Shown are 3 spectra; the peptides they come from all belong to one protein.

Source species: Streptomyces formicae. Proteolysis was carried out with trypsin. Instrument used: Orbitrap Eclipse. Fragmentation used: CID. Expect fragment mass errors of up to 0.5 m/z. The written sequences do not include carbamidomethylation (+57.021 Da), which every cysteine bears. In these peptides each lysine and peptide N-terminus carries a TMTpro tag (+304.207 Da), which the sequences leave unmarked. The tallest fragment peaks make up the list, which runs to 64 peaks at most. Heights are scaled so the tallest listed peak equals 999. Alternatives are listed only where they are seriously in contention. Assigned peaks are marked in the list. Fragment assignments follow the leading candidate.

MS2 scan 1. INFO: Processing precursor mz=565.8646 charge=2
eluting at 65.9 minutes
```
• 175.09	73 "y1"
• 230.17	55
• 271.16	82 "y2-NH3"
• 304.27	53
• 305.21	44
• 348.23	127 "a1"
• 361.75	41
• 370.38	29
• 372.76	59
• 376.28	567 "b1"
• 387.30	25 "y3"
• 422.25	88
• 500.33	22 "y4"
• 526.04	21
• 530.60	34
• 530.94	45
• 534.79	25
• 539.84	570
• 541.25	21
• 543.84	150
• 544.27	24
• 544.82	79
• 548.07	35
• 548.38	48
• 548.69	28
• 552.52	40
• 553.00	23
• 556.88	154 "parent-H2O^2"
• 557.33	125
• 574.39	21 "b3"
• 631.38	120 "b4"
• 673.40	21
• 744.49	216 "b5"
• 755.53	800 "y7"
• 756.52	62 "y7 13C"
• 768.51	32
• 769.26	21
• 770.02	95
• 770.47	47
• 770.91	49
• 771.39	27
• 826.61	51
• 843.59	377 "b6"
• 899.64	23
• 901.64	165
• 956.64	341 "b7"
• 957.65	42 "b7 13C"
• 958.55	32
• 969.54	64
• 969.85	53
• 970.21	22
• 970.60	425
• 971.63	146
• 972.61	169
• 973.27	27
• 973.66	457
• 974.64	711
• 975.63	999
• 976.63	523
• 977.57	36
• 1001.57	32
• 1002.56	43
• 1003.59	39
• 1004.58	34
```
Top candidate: APTGLVLR (98%)

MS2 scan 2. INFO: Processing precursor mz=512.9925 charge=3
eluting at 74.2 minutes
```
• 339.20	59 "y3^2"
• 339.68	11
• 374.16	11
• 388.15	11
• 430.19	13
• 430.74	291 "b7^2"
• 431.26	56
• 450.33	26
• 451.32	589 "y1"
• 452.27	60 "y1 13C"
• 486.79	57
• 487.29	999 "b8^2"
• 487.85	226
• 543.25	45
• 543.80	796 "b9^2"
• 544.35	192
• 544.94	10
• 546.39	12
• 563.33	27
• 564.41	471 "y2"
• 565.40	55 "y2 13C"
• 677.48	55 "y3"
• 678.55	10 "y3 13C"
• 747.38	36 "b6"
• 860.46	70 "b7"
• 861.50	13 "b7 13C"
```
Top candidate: ADAAGGLLIK (99%)

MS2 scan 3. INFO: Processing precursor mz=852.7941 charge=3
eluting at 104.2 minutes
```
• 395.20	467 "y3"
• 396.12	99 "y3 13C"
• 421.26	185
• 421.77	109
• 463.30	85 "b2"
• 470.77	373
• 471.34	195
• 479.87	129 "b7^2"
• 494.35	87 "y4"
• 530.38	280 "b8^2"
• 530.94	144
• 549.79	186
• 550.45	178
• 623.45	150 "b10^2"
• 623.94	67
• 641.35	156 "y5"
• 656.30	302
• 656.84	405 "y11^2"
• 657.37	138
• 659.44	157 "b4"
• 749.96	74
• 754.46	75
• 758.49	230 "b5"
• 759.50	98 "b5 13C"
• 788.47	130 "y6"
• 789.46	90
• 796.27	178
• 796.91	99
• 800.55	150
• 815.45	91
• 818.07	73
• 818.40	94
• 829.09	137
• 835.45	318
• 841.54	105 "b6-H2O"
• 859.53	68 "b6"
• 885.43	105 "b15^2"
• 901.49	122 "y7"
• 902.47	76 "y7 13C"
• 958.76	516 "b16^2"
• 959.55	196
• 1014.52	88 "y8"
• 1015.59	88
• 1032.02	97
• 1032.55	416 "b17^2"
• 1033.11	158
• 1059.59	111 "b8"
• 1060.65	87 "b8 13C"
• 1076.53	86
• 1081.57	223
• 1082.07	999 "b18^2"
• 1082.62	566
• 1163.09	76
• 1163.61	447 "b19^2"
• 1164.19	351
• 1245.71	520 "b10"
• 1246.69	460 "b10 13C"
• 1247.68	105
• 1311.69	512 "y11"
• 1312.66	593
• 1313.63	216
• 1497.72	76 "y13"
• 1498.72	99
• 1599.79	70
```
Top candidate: GTPVVTVTGEPAELLM(ox)FVYGR (99%)

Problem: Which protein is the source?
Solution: Uncharacterized protein (KY5_2021, A0A291Q5P7).

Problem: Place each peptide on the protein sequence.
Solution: ADAAGGLLIK (46-55), APTGLVLR (146-153), GTPVVTVTGEPAELLMFVYGR (165-185).

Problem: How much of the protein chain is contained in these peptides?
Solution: The peptides include 39 of the 211 residues of the protein (18%).